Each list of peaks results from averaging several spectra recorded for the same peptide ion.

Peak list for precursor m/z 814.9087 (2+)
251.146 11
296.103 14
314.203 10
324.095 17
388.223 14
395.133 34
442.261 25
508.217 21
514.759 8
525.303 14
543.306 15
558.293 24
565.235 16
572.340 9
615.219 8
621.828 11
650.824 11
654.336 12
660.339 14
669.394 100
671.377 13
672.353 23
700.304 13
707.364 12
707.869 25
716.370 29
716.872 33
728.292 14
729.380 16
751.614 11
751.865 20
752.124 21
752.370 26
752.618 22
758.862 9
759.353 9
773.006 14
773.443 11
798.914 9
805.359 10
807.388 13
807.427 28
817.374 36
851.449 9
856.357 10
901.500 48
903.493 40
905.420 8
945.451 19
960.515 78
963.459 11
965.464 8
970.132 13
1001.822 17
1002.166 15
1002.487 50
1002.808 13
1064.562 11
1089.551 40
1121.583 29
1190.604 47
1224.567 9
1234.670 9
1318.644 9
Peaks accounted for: y8 (773.443), y10 +GA (901.500), y11 +Y (1064.562), y12 +G (1121.583), y13 +L (1234.670), b2 +C[Carbamidomethyl]Y (324.095), b3 +A (395.133), b4 +L (508.217), b5 +G (565.235), b6 +Y (728.292), b8 +GA (856.357), a2 (296.103), a6 (700.304)
Proposed peptides: {"C[Carbamidomethyl]YALGYGAGALLQSGK": 0.90}
Modified residues: carbamidomethylation on C1; Molecular formula: C72H113N19O22S; Theoretical neutral mass: 1627.8028 Da; Explained intensity: 19%; Order not fixed by the main ion series: C1-Y2, G7-A8, G9-K16

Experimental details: Derived from Zea mays. These are CID spectra.